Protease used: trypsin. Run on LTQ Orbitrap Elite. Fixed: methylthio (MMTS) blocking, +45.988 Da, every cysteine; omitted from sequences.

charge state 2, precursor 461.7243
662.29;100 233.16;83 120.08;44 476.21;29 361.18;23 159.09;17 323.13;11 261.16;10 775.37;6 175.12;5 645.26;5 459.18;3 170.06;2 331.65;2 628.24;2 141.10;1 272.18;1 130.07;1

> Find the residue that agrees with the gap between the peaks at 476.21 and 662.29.
The step is 186.08; tryptophan (W) has residue mass 186.08 and matches it.

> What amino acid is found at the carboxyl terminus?
Arginine (R).

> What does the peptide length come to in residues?
The peptide has 7 residues.

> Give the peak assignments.
175.12 [y1 +R], 361.18 [y3 +GE], 476.21 [y4 +N[+0.9840]], 662.29 [y5 +W], 331.65 [y5^2+], 775.37 [y6 +I], 261.16 [b2 +FI], 459.18 [y4-NH3], 645.26 [y5-NH3], 323.13 [y5-NH3^2+], 233.16 [a2], 120.08 [immonium F], 159.09 [immonium W]

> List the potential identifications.
FIWN[+0.9840]GER
Reliability: confident
Next best: -